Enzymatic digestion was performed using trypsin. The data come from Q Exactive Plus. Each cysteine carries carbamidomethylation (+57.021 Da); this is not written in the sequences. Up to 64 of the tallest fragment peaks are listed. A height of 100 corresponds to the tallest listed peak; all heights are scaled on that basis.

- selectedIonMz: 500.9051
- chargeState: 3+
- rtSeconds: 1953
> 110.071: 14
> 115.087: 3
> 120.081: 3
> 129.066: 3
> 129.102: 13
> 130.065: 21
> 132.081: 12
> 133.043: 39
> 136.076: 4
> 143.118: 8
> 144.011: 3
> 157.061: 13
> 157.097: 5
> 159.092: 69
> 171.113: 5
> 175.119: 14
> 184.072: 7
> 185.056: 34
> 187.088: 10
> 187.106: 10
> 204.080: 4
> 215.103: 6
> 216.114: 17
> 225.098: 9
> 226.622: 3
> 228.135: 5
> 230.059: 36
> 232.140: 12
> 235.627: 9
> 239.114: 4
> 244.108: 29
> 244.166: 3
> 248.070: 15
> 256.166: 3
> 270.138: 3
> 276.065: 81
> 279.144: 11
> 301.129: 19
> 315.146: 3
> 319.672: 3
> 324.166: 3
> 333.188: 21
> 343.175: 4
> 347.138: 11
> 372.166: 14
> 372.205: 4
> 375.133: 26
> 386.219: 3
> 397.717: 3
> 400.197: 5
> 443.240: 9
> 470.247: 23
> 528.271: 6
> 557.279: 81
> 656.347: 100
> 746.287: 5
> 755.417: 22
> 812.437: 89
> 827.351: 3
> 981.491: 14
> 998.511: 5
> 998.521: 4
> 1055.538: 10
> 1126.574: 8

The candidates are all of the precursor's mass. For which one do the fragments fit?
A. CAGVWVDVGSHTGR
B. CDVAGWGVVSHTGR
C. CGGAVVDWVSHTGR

B. Matched b and y fragment ions: 7 for A, 17 for B and 8 for C.

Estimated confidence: 0.99
Assignments: imm(H) 110.07, int. AG 129.07, int. GV-CO 129.10, a1 133.04, int. VA-CO 143.12, int. GV 157.10, imm(W) 159.09, int. VA 171.11, y1 175.12, int. VS 187.11, int. DV 215.10, int. GW-CO 216.11, int. SH 225.10, y4-H2O 2+ 226.62, int. VAG 228.14, y2 232.14, y4 2+ 235.63, int. HT 239.11, int. GW 244.11, a2 248.07, int. GVV 256.17, y5-H2O 2+ 270.14, b2 276.07, y5 2+ 279.14, int. GWG 301.13, int. AGW 315.15, y6-H2O 2+ 319.67, int. VSH 324.17, y3 333.19, int. WGV 343.18, a3 347.14, int. AGWG 372.17, b3 375.13, y8-H2O 2+ 397.72, int. GWGV 400.20, y4 470.25, y10 2+ 528.27, y5 557.28, y6 656.35, b7 746.29, y7 755.42, y8 812.44, b8-H2O 827.35, y9-NH3 981.49, y9 998.52, y10 1055.54, y11 1126.57